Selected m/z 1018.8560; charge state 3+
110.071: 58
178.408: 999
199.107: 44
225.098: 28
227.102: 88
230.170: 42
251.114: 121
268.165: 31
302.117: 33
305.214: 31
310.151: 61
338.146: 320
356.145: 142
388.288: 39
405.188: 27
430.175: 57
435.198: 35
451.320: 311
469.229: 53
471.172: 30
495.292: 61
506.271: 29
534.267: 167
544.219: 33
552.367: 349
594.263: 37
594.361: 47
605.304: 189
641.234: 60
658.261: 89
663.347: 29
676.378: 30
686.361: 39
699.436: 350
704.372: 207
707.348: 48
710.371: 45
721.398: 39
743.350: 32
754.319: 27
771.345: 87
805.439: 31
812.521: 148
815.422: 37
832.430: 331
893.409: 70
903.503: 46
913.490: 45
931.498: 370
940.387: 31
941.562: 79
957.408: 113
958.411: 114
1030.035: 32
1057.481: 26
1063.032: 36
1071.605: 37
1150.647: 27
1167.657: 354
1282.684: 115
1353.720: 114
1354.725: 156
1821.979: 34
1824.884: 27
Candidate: [Acetyl]-AHSPVAVQVPGM[Oxidation]QNNIADPEELFTK[TMTpro] (confidence 0.99)
Modifications: acetylation on the N-terminus, oxidation on M12 and a TMTpro tag on K25; Elemental formula: C128[13C]7H213N33[15N]2O43S; Precursor mass error: +0.3 ppm; Share of listed intensity explained: 69%; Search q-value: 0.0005; Neutral mass: 3053.546 Da; Order taken from the database: A1-H2, P10-I16, P19-E20
Identified fragments:
- 110.071: imm. H
- 199.107: internal PE-CO
- 225.098: internal HS
- 227.102: internal PE
- 251.114: b2
- 268.165: internal PVA
- 302.117: internal PGM[Oxidation]
- 305.214: tag ion
- 310.151: a3
- 338.146: b3
- 356.145: internal PEE
- 430.175: internal PGM[Oxidation]Q
- 435.198: b4
- 451.320: y1
- 469.229: internal PEEL
- 471.172: internal DPEE
- 495.292: internal PVAVQ
- 506.271: b10-NH3 2+
- 534.267: b5
- 544.219: internal PGM[Oxidation]QN
- 552.367: y2
- 594.361: internal PVAVQV
- 605.304: b6
- 658.261: internal PGM[Oxidation]QNN
- 676.378: a7
- 686.361: b7-H2O
- 699.436: y3
- 704.372: b7
- 812.521: y4
- 832.430: b8
- 903.503: a9
- 913.490: b9-H2O
- 931.498: b9
- 941.562: y5
- 1167.657: y7
- 1282.684: y8
- 1353.720: y9
- 1354.725: y9 13C

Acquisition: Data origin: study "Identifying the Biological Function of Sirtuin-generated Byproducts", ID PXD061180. Origin (species): Homo sapiens. Sample conditions: strain: HCT116; material: cell lysate; extract: soluble fraction after 48-58 °C heat gradient; multiplexed treatments: water control, O-acetyl-ADP-ribose, ADP-ribose, nicotinamide, NAD, AMP (1 mM each). Enzyme used for proteolysis: trypsin. Mass spectrometer: Orbitrap Fusion Lumos. Fragmentation method: HCD.